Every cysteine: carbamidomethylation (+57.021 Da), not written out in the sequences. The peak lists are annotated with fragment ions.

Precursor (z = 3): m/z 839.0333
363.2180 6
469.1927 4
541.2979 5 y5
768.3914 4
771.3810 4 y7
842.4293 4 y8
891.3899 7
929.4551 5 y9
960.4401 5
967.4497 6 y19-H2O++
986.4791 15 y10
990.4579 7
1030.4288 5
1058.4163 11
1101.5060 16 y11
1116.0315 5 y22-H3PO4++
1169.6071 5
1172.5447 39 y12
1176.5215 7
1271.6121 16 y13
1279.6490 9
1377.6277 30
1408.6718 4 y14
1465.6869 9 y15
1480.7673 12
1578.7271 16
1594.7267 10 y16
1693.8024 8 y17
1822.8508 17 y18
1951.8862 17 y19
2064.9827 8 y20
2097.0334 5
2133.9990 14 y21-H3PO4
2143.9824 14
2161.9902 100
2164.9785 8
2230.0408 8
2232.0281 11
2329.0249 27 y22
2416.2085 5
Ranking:
#1 DAPS(+79.97)LEEVEGHVADGSATEMGTTK(+4.03) | very strong, 99%
Error: +0.4 ppm | Backbone bonds with an ion: 16 of 23 | From protein: Condensin complex subunit 2 (NCAPH, Q15003)

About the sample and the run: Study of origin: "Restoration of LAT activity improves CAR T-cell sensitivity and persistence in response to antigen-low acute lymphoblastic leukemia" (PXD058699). The sample was taken from Homo sapiens. The digestion used trypsin. The mass spectrometer was Q Exactive HF-X. The software merged each recognised isotope cluster into one peak at charge 1.